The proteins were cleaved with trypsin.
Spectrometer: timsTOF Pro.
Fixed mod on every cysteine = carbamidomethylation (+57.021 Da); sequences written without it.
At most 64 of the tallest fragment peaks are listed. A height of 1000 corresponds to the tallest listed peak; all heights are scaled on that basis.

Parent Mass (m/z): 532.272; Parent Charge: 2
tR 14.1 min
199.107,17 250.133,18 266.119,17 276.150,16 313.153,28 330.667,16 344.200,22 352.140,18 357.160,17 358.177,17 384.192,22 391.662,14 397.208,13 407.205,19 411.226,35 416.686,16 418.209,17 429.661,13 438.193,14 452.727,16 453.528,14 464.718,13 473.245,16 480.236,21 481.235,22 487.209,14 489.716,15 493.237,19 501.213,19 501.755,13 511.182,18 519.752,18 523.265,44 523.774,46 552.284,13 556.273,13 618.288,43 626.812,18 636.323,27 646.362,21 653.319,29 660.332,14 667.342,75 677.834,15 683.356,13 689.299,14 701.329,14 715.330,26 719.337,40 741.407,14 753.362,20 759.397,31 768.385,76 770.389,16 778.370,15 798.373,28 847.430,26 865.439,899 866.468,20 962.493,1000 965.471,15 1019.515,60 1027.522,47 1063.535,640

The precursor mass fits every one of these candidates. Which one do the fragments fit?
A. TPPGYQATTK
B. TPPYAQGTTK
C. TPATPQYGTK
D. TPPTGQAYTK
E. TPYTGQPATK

TPPTGQAYTK, option D.

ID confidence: confident, 98%
Fragment assignments: y3 at 411.226 | y6 at 667.342 | y7 at 768.385 | y8 at 865.439 | y9 at 962.493 | b2 at 199.107 | b4 at 397.208 | b7 at 653.319 | y8-H2O at 847.430 | y9-NH3²⁺ at 473.245 | b8-H2O at 798.373 | p-H2O²⁺ at 523.265 | p at 1063.535 | internal-PTGQAY at 618.288